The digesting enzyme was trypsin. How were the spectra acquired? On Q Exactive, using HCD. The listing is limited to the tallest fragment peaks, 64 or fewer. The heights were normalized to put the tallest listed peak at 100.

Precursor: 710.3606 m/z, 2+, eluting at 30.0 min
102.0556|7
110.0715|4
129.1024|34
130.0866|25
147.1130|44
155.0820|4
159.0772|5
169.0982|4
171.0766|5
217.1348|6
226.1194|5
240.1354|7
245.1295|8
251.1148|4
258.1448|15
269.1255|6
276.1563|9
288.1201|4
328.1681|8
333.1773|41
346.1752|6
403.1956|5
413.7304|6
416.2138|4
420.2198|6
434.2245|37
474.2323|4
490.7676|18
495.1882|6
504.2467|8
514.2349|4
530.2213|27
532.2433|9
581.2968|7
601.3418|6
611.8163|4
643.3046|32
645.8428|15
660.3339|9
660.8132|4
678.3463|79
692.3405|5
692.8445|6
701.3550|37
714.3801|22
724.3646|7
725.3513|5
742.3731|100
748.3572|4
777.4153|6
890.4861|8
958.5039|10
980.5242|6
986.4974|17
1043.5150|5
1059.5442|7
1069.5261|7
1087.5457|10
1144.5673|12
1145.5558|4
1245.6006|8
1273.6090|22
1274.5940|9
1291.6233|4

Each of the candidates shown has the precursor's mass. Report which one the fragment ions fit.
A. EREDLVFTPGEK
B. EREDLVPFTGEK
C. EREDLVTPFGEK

B - EREDLVPFTGEK. b and y ions matched to peaks: 13 for A, 16 for B and 13 for C.

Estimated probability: 0.99
Labelled peaks: 102.0556 [a_1], 129.1024 [y_1-H2O], 130.0866 [y_1-NH3], 147.1130 [y_1], 159.0772 [int TG], 217.1348 [int PF-CO], 245.1295 [int PF], 258.1448 [y_2-H2O], 269.1255 [b_2-NH3], 276.1563 [y_2], 288.1201 [int TGE], 328.1681 [int PFT-H2O], 333.1773 [y_3], 346.1752 [int PFT], 403.1956 [int PFTG], 416.2138 [y_4-H2O], 420.2198 [b_7 2+], 434.2245 [y_4], 530.2213 [b_4], 532.2433 [int PFTGE], 581.2968 [y_5], 643.3046 [b_5], 645.8428 [y_11 2+], 660.3339 [y_6-H2O], 678.3463 [y_6], 701.3550 [p-H2O 2+], 714.3801 [a_6], 724.3646 [b_6-H2O], 725.3513 [b_6-NH3], 742.3731 [b_6], 777.4153 [y_7], 958.5039 [a_8], 986.4974 [b_8], 1059.5442 [a_9], 1069.5261 [b_9-H2O], 1087.5457 [b_9], 1144.5673 [b_10], 1273.6090 [b_11]